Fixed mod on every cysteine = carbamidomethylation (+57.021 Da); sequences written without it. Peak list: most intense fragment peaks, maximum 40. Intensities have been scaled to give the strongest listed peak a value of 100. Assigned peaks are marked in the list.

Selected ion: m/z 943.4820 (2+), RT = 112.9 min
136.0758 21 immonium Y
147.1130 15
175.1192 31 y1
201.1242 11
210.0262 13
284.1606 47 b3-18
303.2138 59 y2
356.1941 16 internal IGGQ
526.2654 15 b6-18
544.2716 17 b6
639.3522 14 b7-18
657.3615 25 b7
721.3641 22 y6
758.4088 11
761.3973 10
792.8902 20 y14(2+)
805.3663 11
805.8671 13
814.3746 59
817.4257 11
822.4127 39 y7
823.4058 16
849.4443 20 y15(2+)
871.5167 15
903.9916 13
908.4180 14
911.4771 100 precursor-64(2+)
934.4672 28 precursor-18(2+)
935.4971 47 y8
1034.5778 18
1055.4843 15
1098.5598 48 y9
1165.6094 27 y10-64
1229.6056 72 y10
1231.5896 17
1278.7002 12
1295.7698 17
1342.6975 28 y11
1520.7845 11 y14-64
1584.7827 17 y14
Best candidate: STIGGQIMYLTGM[Oxidation]VDKR
Confidence: confident
Elemental formula: C80H136N22O26S2 | Matched intensity: 71% | Bond coverage: 10 of 16 | Protein: Eukaryotic peptide chain release factor GTP-binding subunit ERF3A (GSPT1, P15170) | Protein positions: 88-104 | Order not fixed by the main ion series: S1-T2, G4-Q6, G12-D15

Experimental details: Derived from Homo sapiens. Sample conditions: material: glioblastoma cell line cells. The technique used to fragment the peptides was HCD.